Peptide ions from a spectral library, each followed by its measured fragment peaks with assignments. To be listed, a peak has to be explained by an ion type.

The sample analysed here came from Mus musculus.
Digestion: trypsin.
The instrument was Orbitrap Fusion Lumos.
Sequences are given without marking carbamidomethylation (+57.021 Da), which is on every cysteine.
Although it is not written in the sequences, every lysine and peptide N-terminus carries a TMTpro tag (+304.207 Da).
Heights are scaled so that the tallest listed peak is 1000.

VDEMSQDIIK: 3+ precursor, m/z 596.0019
201.123 56 internal-DI-CO
216.097 106 internal-SQ
229.118 29 internal-DI
244.092 102 internal-QD
305.214 275 cleaved tag
331.124 119 internal-SQD
376.287 47 a(1)
404.282 178 b(1)
451.319 1000 y(1)
519.309 347 b(2)
564.403 689 y(2)
620.357 100 a(3)
648.352 794 b(3)
677.487 82 y(3)
751.397 110 a(4)
779.392 425 b(4)
792.514 71 y(4)
838.429 30 a(5)
848.420 138 b(5)-H2O
866.424 136 b(5)
1109.508 317 b(7)
Match probability: 99%

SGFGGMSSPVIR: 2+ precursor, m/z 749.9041
120.080 229 imm(F)
158.092 224 y(1)-NH3
175.119 1000 y(1)
271.176 223 y(2)-NH3
284.160 154 internal-SPV
288.203 85 y(2)
305.214 526 cleaved tag
371.191 135 internal-SSPV
392.246 168 b(1)
449.268 128 b(2)
467.297 323 y(4)-NH3
484.324 322 y(4)
571.355 126 y(5)
596.334 142 b(3)
710.378 392 b(5)
846.447 88 y(8)
903.469 174 y(9)
928.450 89 b(7)
997.473 159 b(8)-H2O
1015.482 120 b(8)
1050.537 144 y(10)
1107.562 200 y(11)
Match probability: 99%

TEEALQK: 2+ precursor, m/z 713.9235
259.092 45 internal-EE
305.214 499 cleaved tag
312.118 46 internal-EEA-H2O
330.129 81 internal-EEA
378.266 133 a(1)
406.261 367 b(1)
451.319 731 y(1)
507.309 113 a(2)
535.303 340 b(2)
561.368 43 y(2)-H2O
562.350 175 y(2)-NH3
579.377 443 y(2)
636.350 185 a(3)
664.346 881 b(3)
692.460 294 y(3)
707.388 229 a(4)
717.370 58 b(4)-H2O
735.382 1000 b(4)
763.498 279 y(4)
820.471 116 a(5)
848.465 676 b(5)
892.539 114 y(5)
948.528 93 a(6)
976.523 365 b(6)
1021.582 93 y(6)
Match probability: 99%

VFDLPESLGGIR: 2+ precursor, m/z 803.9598
120.080 208 imm(F)
158.092 65 y(1)-NH3
173.128 30 internal-SL-CO
175.118 221 y(1)
183.148 48 internal-LP-CO
199.107 56 internal-PE-CO
201.123 37 internal-SL
211.143 36 internal-LP
227.102 101 internal-PE
271.176 31 y(2)-NH3
296.123 81 internal-PES-H2O
305.214 272 cleaved tag
314.134 102 internal-PES
376.287 129 a(1)
385.218 53 y(4)-NH3
402.245 54 y(4)
404.282 212 b(1)
427.217 29 internal-LPES
515.329 47 y(5)
551.350 69 b(2)
602.361 217 y(6)
666.377 275 b(3)
779.461 141 b(4)
811.431 70 y(8)-NH3
828.456 224 y(8)
923.528 47 y(9)-H2O
924.515 46 y(9)-NH3
941.539 1000 y(9)
1005.554 34 b(6)
1056.566 56 y(10)
1203.633 134 y(11)
1606.910 149 parent
Match probability: 99%